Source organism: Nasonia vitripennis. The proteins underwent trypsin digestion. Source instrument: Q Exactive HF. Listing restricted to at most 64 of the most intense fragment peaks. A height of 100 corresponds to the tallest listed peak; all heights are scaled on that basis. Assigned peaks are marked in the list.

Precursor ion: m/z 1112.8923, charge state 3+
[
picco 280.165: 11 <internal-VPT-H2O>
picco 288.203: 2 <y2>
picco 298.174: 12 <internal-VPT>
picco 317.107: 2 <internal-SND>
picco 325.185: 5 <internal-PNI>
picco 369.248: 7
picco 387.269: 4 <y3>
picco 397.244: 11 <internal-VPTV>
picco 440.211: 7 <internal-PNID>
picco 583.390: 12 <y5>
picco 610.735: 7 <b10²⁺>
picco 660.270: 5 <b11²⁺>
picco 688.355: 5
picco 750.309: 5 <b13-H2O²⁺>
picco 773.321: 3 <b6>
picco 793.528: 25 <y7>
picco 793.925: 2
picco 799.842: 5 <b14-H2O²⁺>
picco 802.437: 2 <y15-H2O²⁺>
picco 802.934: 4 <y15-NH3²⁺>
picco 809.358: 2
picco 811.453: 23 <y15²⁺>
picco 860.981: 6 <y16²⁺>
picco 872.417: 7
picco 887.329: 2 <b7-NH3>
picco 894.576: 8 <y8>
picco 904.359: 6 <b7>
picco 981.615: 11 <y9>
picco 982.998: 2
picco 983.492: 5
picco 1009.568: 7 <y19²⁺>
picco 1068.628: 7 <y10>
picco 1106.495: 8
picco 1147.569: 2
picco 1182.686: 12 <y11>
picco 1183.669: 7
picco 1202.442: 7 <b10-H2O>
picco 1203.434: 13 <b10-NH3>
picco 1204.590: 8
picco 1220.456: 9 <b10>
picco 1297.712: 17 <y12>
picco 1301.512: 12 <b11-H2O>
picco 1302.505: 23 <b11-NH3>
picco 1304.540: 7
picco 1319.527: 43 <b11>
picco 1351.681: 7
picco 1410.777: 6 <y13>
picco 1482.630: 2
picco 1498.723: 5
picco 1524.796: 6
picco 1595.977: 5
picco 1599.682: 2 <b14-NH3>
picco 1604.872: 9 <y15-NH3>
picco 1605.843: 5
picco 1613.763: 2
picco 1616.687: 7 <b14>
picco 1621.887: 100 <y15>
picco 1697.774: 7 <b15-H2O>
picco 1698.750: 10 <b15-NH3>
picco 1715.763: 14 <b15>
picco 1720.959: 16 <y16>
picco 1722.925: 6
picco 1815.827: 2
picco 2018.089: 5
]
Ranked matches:
1) QHEQSYMSNDVPTVVPNIDNSSTPLPVVLR - 99%
Modified residues: none; Precursor mass error: +2.8 ppm; Matched intensity: 82%; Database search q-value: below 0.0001; Protein's organism: Nasonia vitripennis; Observed mass: 3335.655 Da